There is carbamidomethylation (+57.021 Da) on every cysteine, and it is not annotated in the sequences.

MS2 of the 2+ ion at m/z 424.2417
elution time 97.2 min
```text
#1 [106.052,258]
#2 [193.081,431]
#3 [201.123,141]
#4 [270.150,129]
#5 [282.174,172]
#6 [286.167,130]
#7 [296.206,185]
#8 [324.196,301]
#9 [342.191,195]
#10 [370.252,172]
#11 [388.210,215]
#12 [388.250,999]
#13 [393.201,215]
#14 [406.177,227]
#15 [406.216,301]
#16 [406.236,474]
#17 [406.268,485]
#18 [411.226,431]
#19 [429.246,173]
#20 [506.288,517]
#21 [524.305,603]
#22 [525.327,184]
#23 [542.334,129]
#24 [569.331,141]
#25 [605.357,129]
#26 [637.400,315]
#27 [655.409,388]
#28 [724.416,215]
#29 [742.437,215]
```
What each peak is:
y1 +S: 106.052
y2 +S: 193.081
y5 +SIL: 506.288
y6 +V: 605.357
b6: 655.409
b7 +S: 742.437
b3-H2O: 324.196
b4-H2O: 411.226
b5-H2O: 524.305
b6-H2O: 637.400
internal SI: 201.123
Hits:
  ELVSILSS (confidence 0.99)
Modified residues: none
Elemental formula: C37H66N8O14
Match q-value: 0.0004
Protein: Calcium binding protein (D915_000539, Q9NIG5)
Residues: 62-69
Protein's organism: Fasciola hepatica
Observed mass: 846.469 Da
Order not shown by the fragments: E1-L2, S4-L6

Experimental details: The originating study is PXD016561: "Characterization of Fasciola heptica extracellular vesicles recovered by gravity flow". Organism of origin: Fasciola hepatica. Recorded for this sample: material: extracellular vesicles from excretory-secretory products; time: adult stage, 5 h culture; extract: gravity flow dialysis isolation. Protein cleavage by trypsin.